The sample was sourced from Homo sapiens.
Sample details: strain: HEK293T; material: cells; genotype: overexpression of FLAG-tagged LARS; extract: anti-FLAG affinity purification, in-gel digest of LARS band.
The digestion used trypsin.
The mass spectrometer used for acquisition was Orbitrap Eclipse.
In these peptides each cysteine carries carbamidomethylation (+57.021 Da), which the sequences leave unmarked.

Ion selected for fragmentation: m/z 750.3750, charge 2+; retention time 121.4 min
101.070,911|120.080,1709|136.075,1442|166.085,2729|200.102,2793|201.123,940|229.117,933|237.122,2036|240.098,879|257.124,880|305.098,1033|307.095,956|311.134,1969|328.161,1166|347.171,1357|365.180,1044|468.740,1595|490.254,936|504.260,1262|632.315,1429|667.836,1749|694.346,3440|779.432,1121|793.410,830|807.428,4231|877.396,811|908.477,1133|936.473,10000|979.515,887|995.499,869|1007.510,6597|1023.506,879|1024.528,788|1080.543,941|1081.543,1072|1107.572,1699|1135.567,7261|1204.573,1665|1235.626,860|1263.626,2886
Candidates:
1. RWFGFLEAQQAF - high
Modifications: none | Elemental formula: C73H98N18O17 | Monoisotopic mass: 1498.7357 Da | Matched intensity: 79% | Backbone bonds with an ion: 8 of 11 | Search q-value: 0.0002 | Taxon: Homo sapiens | Precursor neutral mass: 1498.735 Da | Residues whose order the peaks leave open: R1-F3, G4-F5
Peak assignments:
166.085 → y1
237.122 → y2
365.180 → y3
490.254 → b3
694.346 → b5
807.428 → b6
936.473 → b7
468.740 → b7++
1007.510 → b8
504.260 → b8++
1135.567 → b9
1263.626 → b10
632.315 → b10++
667.836 → b11++
347.171 → y3-H2O
779.432 → a6
908.477 → a7
979.515 → a8
1107.572 → a9
1235.626 → a10
200.102 → AQ internal
257.124 → QQ internal
328.161 → AQQ internal
101.070 → imm(Q)
120.080 → imm(F)